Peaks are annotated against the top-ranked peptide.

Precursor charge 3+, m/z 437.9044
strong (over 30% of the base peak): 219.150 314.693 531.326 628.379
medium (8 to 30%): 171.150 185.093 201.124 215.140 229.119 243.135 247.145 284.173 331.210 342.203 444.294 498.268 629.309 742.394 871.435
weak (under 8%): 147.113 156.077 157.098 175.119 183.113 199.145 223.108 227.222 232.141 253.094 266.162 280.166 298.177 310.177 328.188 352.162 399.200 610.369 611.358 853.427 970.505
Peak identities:
147.113 y1
215.140 a2
243.135 b2
266.162 y2-H2O
284.173 y2
310.177 int. EVV-H2O
328.188 int. EVV
342.203 b3
352.162 int. VDH
399.200 y3
498.268 y4
629.309 y5
742.394 y6
853.427 y7-H2O
871.435 y7
970.505 y8
Assignment: IEVVEIMVDHK (confidence 99%)
Modifications: none
Formula: C58H98N14O18S
Mass error: +0.7 ppm
Bond coverage: 9 of 10
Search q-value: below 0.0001
From protein: Heterogeneous nuclear ribonucleoprotein A1 (hnrnpa1b, Q803K3)
Position in protein: 150-160
Protein's organism: Danio rerio
Residues the ladder does not order: I1-E2

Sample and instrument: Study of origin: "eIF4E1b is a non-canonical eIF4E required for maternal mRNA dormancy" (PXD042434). The sample was taken from Danio rerio. Proteins were proteolysed with trypsin. The fragmentation method was HCD.